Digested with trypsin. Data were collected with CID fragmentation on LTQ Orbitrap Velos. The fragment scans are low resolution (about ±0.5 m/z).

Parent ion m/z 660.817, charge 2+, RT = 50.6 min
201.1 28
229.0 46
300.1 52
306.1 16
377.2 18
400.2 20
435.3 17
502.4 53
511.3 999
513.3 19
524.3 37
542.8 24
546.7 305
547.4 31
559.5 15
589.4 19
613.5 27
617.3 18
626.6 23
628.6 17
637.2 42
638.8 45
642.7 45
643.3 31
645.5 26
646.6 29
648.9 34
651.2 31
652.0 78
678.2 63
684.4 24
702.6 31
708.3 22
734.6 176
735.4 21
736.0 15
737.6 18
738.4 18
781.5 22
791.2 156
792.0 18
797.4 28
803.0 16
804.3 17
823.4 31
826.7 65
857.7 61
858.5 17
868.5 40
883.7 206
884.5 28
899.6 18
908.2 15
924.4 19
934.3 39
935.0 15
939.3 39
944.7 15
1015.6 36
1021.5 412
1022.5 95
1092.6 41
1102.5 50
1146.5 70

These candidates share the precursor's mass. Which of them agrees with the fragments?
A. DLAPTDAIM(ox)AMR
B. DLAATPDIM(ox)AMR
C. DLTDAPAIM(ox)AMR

DLAPTDAIM(ox)AMR, listed as A. Matches (b and y ions) = 19 for A, 15 for B and 14 for C.

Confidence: confident, 99%
Fragment assignments: 511.3 -> y9++; 1021.5 -> y9; 546.7 -> y10++; 1022.5 -> y9 13C; 652.0 -> precursor-H2O++; 1146.5 -> b11; 300.1 -> b3; 229.0 -> b2; 637.2 -> y5; 1092.6 -> y10; 524.3 -> y4; 1015.6 -> b10; 823.4 -> y7; 201.1 -> a2; 797.4 -> b8; 684.4 -> b7; 708.3 -> y6